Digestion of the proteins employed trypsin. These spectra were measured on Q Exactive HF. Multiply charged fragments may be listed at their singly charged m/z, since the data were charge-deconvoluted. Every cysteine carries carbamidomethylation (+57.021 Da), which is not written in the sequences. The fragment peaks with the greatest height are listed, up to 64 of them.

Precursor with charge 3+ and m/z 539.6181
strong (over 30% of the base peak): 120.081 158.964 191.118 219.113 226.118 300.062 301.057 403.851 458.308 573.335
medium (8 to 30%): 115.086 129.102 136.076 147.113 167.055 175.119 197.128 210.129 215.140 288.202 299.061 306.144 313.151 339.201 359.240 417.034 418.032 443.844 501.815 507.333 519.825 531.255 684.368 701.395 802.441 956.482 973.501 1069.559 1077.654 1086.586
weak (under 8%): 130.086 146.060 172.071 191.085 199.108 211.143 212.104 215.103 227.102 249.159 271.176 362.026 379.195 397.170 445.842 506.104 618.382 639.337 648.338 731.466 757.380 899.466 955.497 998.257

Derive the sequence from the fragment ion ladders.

The neutral mass calculated from the precursor m/z 539.6181 and charge 3+ is 1615.832 Da.

From a start of water plus a proton (19.018), the y ions read from the C-terminal end:
y1 175.119: +156.101 = R
y2 288.202: +113.083 = L/I
y3 359.240: +71.038 = A
y4 458.308: +99.068 = V
y5 573.335: +115.027 = D
y6 701.395: +128.060 = Q
y7 802.441: +101.046 = T
y9 973.501: +171.060 = a gap that could be G + N
y10 1086.586: +113.085 = L/I
Remaining mass between the last y ion and MH+: 530.25 = a gap, left open

In the b series, reading runs from the N-terminus and begins at a proton (1.007):
b2 219.113: +218.106 = a gap that could be A + F
b3 306.144: +87.031 = S
b5 531.255: +225.111 = a gap that could be P + Q

Combined: (218.106 Da)S(225.111 Da)L(171.060 Da)TQDVALR. These steps give only the mass of each gap. L is written for L/I.

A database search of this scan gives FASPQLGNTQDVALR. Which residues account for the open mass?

FA weighs 218.106, for the gap of 218.106.
PQ weighs 225.111, for the gap of 225.111.
GN weighs 171.064, for the gap of 171.060.
The whole peptide comes to 1615.832 Da, against 1615.832 measured.

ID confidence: 99%
What each peak is: imm(F) = 120.081 | y1 = 175.119 | a2 = 191.118 | b2 = 219.113 | y2-NH3 = 271.176 | y2 = 288.202 | b3 = 306.144 | int(SPQ) = 313.151 | int(PQL) = 339.201 | y3 = 359.240 | y4 = 458.308 | b5 = 531.255 | y5 = 573.335 | y6-NH3 = 684.368 | y6 = 701.395 | y7 = 802.441 | y9-H2O = 955.497 | y9-NH3 = 956.482 | y9 = 973.501 | y10-NH3 = 1069.559 | y10 = 1086.586